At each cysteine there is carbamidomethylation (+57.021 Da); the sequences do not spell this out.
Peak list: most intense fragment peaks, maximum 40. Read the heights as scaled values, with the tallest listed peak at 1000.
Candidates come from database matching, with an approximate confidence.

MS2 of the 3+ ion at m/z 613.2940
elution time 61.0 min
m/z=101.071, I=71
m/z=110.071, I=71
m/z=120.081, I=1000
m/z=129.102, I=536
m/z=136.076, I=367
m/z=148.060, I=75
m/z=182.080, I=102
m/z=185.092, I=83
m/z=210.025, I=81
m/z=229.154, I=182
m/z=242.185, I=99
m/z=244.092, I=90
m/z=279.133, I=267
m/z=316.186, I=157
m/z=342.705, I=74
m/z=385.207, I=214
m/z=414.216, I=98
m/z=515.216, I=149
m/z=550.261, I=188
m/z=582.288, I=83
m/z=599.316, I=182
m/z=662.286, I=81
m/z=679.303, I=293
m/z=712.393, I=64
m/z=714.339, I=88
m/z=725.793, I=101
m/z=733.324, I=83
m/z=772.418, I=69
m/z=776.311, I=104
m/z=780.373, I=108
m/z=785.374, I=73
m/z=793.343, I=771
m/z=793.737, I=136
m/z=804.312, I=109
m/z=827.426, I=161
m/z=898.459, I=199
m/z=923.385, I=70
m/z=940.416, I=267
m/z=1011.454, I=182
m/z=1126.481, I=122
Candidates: {"IKQDNLDAFNERDPY": 0.98}
Modifications: none
Formula: C80H120N22O28
Theoretical neutral mass: 1836.8642 Da
Precursor error: -2.2 ppm
Bonds covered: 10 of 14
From protein: Striatin-interacting protein 1 (STRIP1, Q5VSL9)
Protein positions: 359-373
Measured neutral mass: 1836.860 Da
Order not shown by the fragments: I1-K2, Q3-N5, R12-D13
Ion assignments: Q immonium = 101.07 | F immonium = 120.08 | Y immonium = 136.08 | y1 = 182.08 | b2 = 242.19 | internal-QD = 244.09 | y2 = 279.13 | b7^2 = 414.22 | internal-NERD = 515.22 | y4 = 550.26 | b5-NH3 = 582.29 | b5 = 599.32 | y5-NH3 = 662.29 | y5 = 679.30 | b6 = 712.39 | b12-NH3^2 = 714.34 | y6-NH3 = 776.31 | b13^2 = 780.37 | y6 = 793.34 | b7 = 827.43 | b8 = 898.46 | y7-NH3 = 923.39 | y7 = 940.42 | y8 = 1011.45 | y9 = 1126.48

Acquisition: The sample material stems from Homo sapiens. The proteins had been digested by chymotrypsin. Spectra from Q Exactive Plus, fragmentation method HCD.